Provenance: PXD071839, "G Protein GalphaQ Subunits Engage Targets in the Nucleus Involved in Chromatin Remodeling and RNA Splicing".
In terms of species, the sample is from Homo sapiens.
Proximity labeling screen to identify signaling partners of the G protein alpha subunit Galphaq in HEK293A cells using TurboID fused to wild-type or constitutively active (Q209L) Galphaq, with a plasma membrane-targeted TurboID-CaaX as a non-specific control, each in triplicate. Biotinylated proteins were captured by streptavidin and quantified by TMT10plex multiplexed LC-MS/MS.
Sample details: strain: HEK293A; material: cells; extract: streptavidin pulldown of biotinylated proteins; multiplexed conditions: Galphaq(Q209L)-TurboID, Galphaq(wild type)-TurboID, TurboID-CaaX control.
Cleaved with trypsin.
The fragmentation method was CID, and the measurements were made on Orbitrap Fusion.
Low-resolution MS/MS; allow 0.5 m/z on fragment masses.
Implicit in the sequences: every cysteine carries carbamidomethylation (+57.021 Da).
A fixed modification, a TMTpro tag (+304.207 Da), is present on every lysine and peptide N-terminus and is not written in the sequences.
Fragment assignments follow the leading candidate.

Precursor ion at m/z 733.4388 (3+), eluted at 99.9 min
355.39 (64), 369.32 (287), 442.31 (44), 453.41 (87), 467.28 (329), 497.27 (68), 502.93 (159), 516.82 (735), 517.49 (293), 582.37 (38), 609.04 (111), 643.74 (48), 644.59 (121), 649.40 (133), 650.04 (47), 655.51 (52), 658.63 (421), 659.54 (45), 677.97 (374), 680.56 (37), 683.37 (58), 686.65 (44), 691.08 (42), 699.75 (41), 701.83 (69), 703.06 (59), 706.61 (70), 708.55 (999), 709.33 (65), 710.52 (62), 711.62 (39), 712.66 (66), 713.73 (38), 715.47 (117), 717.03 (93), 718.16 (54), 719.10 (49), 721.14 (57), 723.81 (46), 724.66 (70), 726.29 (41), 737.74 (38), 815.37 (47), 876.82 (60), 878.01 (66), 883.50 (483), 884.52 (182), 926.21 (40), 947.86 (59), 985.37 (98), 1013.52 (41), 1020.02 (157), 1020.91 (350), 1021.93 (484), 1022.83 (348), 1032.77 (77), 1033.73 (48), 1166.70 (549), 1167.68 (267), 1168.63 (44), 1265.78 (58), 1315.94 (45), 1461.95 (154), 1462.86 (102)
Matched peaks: 497.27 -> y5; 655.51 -> y7; 883.50 -> y9; 442.31 -> y9^2; 1166.70 -> y12; 1265.78 -> y13; 1461.95 -> y15; 737.74 -> b1; 369.32 -> b1^2; 467.28 -> b3^2; 1032.77 -> b4; 516.82 -> b4^2; 609.04 -> b6^2; 1315.94 -> b7; 658.63 -> b7^2; 884.52 -> y9 13C; 1033.73 -> b4 13C; 1167.68 -> y12 13C; 1462.86 -> y15 13C
Possible peptides:
  KPVVPSVPMASPAPGR (secure)
PTMs: only the fixed ones
Formula: C87[13C]14H170N22[15N]4O25S
Mass error: +2.0 ppm
Share of listed intensity explained: 43%
Bonds covered: 7 of 15
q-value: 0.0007
Organism: Homo sapiens